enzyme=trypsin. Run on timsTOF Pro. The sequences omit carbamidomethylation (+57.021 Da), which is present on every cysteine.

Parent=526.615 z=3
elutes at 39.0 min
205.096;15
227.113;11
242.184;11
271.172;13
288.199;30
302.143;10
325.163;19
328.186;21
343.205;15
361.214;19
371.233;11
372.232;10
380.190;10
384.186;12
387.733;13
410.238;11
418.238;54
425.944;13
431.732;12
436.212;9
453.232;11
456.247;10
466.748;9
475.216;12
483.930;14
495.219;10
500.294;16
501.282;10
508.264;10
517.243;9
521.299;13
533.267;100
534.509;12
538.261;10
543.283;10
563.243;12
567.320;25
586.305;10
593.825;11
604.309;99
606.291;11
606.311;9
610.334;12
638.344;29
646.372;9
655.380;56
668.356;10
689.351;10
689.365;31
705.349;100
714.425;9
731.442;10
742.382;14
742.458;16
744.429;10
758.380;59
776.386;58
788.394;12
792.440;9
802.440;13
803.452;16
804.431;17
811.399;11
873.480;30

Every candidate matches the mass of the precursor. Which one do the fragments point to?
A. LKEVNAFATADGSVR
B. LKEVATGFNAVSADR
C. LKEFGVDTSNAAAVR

A
Count of matched b and y ions: 11 for A, 4 for B and 3 for C.

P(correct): 0.99
Annotated peaks:
242.184 b2
343.205 y3-H2O
361.214 y3
371.233 b3
380.190 y8-NH3^2
418.238 y4
453.232 y9-H2O^2
533.267 y5
567.320 b5-NH3
604.309 y6
638.344 b6-NH3
655.380 b6
705.349 y7
758.380 y8-H2O
776.386 y8
802.440 b7
873.480 b8